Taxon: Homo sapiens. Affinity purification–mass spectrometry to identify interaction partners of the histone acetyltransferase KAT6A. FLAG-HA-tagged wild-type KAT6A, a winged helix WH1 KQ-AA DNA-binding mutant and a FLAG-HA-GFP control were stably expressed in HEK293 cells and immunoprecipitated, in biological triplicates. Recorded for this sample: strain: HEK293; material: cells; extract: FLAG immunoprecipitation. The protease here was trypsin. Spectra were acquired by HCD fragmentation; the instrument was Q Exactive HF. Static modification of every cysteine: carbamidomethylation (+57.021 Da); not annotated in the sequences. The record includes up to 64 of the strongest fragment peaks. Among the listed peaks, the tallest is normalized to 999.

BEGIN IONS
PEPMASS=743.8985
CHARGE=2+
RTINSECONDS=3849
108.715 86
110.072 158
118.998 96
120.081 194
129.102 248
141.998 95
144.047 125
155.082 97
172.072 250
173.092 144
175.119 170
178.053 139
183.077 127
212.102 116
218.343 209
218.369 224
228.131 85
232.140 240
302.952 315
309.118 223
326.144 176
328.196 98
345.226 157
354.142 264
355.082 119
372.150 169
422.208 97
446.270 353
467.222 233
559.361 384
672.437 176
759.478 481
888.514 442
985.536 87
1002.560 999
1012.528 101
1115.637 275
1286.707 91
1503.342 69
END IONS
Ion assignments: 175.12 (y1); 232.14 (y2); 345.23 (y3); 446.27 (y4); 559.36 (y5); 672.44 (y6); 759.48 (y7); 888.51 (y8); 1002.56 (y9); 1115.64 (y10); 1286.71 (y12); 372.15 (b4); 328.20 (y3-NH3); 985.54 (y9-NH3); 183.08 (b2-H2O); 354.14 (b4-H2O); 467.22 (b5-H2O); 173.09 (a2); 172.07 (internal GN)
Best candidate: EAGNINQ[+0.9840]SLLTLGR
P(correct): 0.98
Competing matches: none
Mods: deamidation on Q7
Explained intensity: 63%
Backbone bonds with an ion: 11 of 13
Taxon: Homo sapiens